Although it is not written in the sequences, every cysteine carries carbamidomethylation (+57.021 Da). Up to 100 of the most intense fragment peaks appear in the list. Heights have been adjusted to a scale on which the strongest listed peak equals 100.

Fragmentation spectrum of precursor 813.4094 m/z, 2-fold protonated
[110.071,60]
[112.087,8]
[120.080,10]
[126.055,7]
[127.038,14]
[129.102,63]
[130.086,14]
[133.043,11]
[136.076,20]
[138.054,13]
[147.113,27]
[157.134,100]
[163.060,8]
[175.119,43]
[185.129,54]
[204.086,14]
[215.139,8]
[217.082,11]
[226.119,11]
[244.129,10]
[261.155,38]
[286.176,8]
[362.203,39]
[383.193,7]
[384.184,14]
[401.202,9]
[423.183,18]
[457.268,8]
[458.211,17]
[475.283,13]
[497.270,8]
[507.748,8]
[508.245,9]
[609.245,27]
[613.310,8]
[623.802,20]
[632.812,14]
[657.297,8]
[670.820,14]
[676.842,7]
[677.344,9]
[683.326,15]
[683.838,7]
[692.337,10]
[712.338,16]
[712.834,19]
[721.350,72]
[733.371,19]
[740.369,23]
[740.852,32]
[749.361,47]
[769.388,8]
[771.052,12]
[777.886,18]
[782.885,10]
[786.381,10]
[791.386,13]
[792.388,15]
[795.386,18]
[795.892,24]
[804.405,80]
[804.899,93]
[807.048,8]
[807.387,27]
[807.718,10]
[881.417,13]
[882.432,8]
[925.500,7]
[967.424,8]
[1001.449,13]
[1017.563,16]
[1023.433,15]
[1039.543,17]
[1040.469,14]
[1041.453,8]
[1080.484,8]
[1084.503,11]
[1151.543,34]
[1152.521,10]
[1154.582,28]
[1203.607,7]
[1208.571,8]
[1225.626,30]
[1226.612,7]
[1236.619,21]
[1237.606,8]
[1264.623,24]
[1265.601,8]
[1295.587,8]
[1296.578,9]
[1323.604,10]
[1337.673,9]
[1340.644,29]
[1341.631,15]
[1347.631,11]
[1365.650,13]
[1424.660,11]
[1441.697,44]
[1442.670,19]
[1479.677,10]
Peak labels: 147.11 y1 +K | 261.16 y2 +N | 362.20 y3 +T | 475.28 y4 +L | 1017.56 y9 | 1154.58 y10 +D[Cation:Na] | 1225.63 y11 +A | 613.31 y11++ | 1340.64 y12 +D | 670.82 y12++ | 1441.70 y13 +T | 721.35 y13++ | 777.89 y14++ +L | 185.13 b2 +AL | 286.18 b3 +T | 401.20 b4 +D | 609.25 b6 +AD[Cation:Na] | 1023.43 b10 | 1151.54 b11 +K | 1264.62 b12 +L | 632.81 b12++ | 1365.65 b13 +T | 683.33 b13++ | 1479.68 b14 +N | 740.37 b14++ | 129.10 y1-H2O | 130.09 y1-NH3 | 244.13 y2-NH3 | 1208.57 y11-NH3 | 1323.60 y12-NH3 | 1424.66 y13-NH3 | 712.34 y13-H2O++ | 712.83 y13-NH3++ | 769.39 y14-NH3++ | 383.19 b4-H2O | 623.80 b12-H2O++ | 1347.63 b13-H2O | 157.13 a2 | 1236.62 a12 | 804.41 prec-H2O++ | 804.90 prec-NH3++ | 215.14 internal LT | 217.08 internal TD
Peptide: ALTDADNSVNKLTNK, carrying a sodium ion in place of a proton (+21.982 Da) at an undetermined site
P(correct): 0.90

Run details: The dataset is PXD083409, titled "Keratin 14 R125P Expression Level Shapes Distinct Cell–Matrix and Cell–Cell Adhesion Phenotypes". The sample analysed here came from Homo sapiens. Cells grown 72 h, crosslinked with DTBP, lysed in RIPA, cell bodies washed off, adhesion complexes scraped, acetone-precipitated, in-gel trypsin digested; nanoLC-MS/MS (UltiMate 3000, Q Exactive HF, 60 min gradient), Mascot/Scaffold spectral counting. The sample: material: integrin adhesion complexes from keratinocytes; time: 72 h culture; extract: DTBP-crosslinked integrin adhesion complex isolation, in-gel trypsin digestion. Cleavage enzyme: trypsin. Mass spectrometer: Q Exactive HF.